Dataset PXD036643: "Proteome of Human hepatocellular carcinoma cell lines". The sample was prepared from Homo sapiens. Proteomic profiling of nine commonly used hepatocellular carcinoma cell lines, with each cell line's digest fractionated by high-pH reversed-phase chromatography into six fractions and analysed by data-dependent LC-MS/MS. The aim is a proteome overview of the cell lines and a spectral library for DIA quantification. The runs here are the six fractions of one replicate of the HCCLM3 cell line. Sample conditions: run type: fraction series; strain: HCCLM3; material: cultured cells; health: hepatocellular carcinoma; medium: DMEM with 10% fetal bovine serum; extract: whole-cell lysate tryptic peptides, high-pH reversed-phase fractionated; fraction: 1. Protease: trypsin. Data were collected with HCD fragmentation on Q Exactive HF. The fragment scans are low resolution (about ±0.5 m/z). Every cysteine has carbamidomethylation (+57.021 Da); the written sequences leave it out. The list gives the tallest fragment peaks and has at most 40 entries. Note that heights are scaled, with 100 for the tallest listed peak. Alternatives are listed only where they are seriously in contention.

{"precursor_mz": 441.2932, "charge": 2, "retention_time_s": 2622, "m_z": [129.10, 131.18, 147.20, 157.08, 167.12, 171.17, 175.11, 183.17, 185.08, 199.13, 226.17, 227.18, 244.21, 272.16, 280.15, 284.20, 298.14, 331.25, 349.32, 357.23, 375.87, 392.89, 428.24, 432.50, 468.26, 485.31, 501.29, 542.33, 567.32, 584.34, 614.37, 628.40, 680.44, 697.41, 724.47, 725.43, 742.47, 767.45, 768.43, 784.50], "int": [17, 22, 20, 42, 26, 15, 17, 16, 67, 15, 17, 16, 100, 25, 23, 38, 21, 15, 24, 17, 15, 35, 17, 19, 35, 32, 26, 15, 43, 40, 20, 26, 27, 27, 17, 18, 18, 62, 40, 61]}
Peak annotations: [(185.08, "b2"), (567.32, "y4-NH3"), (157.08, "a2 or y1-H2O"), (584.34, "y4"), (768.43, "y6"), (697.41, "y5"), (167.12, "b2-H2O"), (349.32, "y5 2+"), (280.15, "b3-H2O"), (298.14, "b3"), (432.50, "precursor-H2O 2+"), (175.11, "y1"), (331.25, "y2")]
Putative IDs:
1) LALPRRR (95%)
Mods: none; Formula: C38H72N16O8; Theoretical neutral mass: 880.5719 Da; Precursor mass error: -0.1 ppm; Explained intensity: 35%; Source protein: Isoform 2 of Trinucleotide repeat-containing gene 18 protein (TNRC18, O15417-2); Residues: 2148-2154; Species: Homo sapiens; Measured neutral mass: 880.572 Da; Order not shown by the fragments: P4-R5